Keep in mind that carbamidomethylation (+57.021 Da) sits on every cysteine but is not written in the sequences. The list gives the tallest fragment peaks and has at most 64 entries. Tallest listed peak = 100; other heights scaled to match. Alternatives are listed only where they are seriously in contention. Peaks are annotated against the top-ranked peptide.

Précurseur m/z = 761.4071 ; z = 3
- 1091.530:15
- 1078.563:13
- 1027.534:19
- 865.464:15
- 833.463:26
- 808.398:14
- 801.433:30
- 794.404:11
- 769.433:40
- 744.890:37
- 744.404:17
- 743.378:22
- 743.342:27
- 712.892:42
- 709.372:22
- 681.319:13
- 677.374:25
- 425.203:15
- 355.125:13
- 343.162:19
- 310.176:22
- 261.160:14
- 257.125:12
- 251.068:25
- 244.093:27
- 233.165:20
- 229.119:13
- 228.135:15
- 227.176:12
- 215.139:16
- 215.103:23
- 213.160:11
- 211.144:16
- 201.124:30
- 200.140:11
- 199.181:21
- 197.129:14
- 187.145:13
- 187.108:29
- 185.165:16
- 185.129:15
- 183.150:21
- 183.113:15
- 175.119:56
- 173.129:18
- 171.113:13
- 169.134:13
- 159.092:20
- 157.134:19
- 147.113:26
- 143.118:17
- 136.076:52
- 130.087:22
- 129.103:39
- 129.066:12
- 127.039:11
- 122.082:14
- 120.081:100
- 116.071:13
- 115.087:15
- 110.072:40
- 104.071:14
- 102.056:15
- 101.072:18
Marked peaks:
* 101.072 = immonium Q
* 159.092 = immonium W
* 175.119 = y1
* 183.113 = a2
* 310.176 = b3
* 343.162 = VDQ internal
* 425.203 = b4
* 677.374 = y12-CH4SO²⁺
* 681.319 = b6
* 709.372 = y12²⁺
* 712.892 = y13-CH4SO²⁺
* 744.404 = y7-CH4SO
* 744.890 = y13²⁺
* 769.433 = y14-CH4SO²⁺
* 794.404 = b7
* 801.433 = y14²⁺
* 808.398 = y7
* 833.463 = y15-CH4SO²⁺
* 865.464 = y15²⁺
* 1027.534 = y18-H2O²⁺
* 1078.563 = b10
* 1091.530 = y9
Peptide: (pyro)-QVVDQQLAGRLPWSTGLQM(ox)R (90%)
Modifications: cyclisation to pyroglutamate on the N-terminus and oxidation on M19
Formula: C99H160N30O30S
Precursor mass error: +15.6 ppm
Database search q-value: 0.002
Observed mass: 2281.199 Da
Stretches of unproven order: Q1-V3, G9-R10, P12-W13, S14-M19

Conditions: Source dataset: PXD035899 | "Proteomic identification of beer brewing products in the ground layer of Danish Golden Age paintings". Sample conditions: material: painting ground layer (canvas). For digestion, trypsin was used. Recorded with HCD fragmentation (instrument: Q Exactive HF).